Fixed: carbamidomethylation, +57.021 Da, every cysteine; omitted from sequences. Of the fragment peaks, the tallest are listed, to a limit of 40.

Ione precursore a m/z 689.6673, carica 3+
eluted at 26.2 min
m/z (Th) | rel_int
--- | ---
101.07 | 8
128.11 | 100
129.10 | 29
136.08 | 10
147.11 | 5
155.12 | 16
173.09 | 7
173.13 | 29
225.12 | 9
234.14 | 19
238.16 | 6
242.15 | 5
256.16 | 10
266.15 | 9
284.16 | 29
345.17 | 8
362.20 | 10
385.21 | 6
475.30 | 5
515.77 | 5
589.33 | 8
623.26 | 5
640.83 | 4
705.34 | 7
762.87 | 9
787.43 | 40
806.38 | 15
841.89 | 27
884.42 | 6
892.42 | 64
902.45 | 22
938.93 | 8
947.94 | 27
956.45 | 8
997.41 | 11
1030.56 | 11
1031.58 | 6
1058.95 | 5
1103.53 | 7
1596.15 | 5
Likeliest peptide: [Acetyl]-LQTASDESYKDPTNIQSK
Posterior probability: 99%
Also possible: none
Modifications: acetylation on the N-terminus
Formula: C87H139N23O35
Theoretical neutral mass: 2065.9804 Da
Precursor error: -0.2 ppm
Backbone bonds with an ion: 14 of 17
Source protein: Spectrin alpha chain, non-erythrocytic 1 (SPTAN1, Q13813)
Protein positions: 1571-1588
Neutral mass: 2065.980 Da
Annotation: Imm-Q (101.07); a1 (128.11); y1-H2O (129.10); Imm-Y (136.08); y1 (147.11); y3-NH3^2+ (173.09); y2 (234.14); int IQ (242.15); a2 (256.16); b2-H2O (266.15); b2 (284.16); y3-NH3 (345.17); y3 (362.20); b3 (385.21); y9^2+ (515.77); y5 (589.33); y11^2+ (640.83); y12^2+ (705.34); y13^2+ (762.87); y7 (787.43); y14^2+ (806.38); y15^2+ (841.89); y16^2+ (892.42); y8 (902.45); y17-NH3^2+ (947.94); y17^2+ (956.45); y9 (1030.56)

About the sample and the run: Species sampled: Homo sapiens. Proteolytic enzyme: trypsin. MS2 fragmentation method: HCD.